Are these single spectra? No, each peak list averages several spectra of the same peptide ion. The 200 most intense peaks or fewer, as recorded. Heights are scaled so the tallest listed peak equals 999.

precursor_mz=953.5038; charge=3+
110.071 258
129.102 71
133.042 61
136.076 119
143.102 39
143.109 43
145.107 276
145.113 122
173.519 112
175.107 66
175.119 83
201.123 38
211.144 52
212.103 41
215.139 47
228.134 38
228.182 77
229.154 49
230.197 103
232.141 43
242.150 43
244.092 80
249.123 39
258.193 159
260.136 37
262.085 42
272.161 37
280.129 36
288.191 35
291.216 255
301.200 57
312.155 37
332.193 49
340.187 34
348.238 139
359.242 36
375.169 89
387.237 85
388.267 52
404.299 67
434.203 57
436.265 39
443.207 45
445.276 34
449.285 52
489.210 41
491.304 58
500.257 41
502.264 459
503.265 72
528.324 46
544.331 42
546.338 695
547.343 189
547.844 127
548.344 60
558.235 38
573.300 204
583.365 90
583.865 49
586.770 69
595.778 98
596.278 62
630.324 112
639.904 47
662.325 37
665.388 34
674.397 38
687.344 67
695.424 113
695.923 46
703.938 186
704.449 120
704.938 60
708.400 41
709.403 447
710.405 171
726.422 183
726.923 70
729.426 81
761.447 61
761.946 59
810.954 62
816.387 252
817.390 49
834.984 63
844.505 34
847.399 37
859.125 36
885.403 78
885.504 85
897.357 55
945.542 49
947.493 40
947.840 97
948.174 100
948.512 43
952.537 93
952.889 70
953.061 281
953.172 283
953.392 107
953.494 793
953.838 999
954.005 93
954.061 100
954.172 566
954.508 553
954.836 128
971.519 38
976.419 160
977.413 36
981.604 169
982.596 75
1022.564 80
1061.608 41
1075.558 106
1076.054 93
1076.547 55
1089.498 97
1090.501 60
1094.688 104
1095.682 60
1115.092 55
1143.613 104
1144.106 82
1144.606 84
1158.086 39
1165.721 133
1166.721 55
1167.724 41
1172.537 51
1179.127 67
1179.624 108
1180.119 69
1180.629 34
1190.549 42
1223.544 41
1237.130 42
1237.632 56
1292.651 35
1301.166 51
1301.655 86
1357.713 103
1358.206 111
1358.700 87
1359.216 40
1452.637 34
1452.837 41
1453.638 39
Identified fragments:
- C(cam) immonium, 133.042
- Y immonium, 136.076
- cleaved tag, 145.107
- internal LT, 215.139
- a1+, 230.197
- internal QL, 242.150
- internal DQ, 244.092
- internal TF, 249.123
- b1+, 258.193
- y1+, 291.216
- y2+, 348.238
- a2+, 359.242
- internal C[+57.0215]LT, 375.169
- b2+, 387.237
- internal K[+144.1021]Y, 436.265
- y3+, 449.285
- y6++, 491.304
- b3+, 502.264
- b3+ isotope, 503.265
- y4-H2O+, 528.324
- y4+, 546.338
- y4+ isotope, 547.343
- y4+ 2nd isotope, 548.344
- b4+, 573.300
- y8++, 583.365
- y8++ isotope, 583.865
- b5+, 630.324
- y9++, 639.904
- b6+, 687.344
- y10-NH3++, 695.424
- y10-NH3++ isotope, 695.923
- y10++, 703.938
- y10++ isotope, 704.449
- y5+, 709.403
- y5+ isotope, 710.405
- y11++, 761.447
- y11++ isotope, 761.946
- b7+, 816.387
- b7+ isotope, 817.390
- y12++, 834.984
- y13++, 885.504
- precursor-H2O+++, 947.493
- precursor-NH3+++, 947.840
- precursor-NH3+++ isotope, 948.174
- precursor-NH3+++ 2nd isotope, 948.512
- precursor+++, 953.494
- precursor+++ isotope, 953.838
- precursor+++ 2nd isotope, 954.172
- precursor+++ 3rd isotope, 954.508
- b8+, 976.419
- b8+ isotope, 977.413
- y6+, 981.604
- y6+ isotope, 982.596
- b17++, 1075.558
- b17++ isotope, 1076.054
- b17++ 2nd isotope, 1076.547
- b9+, 1089.498
- b9+ isotope, 1090.501
- y7+, 1094.688
- y7+ isotope, 1095.682
- y17++, 1115.092
- y18++, 1143.613
- y18++ isotope, 1144.106
- y18++ 2nd isotope, 1144.606
- y8+, 1165.721
- y8+ isotope, 1166.721
- y8+ 2nd isotope, 1167.724
- b10-H2O+, 1172.537
- y19++, 1179.127
- y19++ isotope, 1179.624
- y19++ 2nd isotope, 1180.119
- y19++ 3rd isotope, 1180.629
- b10+, 1190.549
- y21-NH3++, 1292.651
- y21++, 1301.166
- y21++ isotope, 1301.655
- b12+, 1452.637
- b12+ isotope, 1453.638
Proposed peptide: [+144.1021]-IEDAGGEC[+57.0215]LTFDQLALK[+144.1021]YPTGK[+144.1021] (secure, 99%)
Formula: C119[13C]9H204N29[15N]3O39S; Theoretical neutral mass: 2857.4897 Da; Explained intensity: 68%; Order not fixed by the main ion series: none

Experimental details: Organism of origin: Plasmodium falciparum. Fragmentation mode: HCD.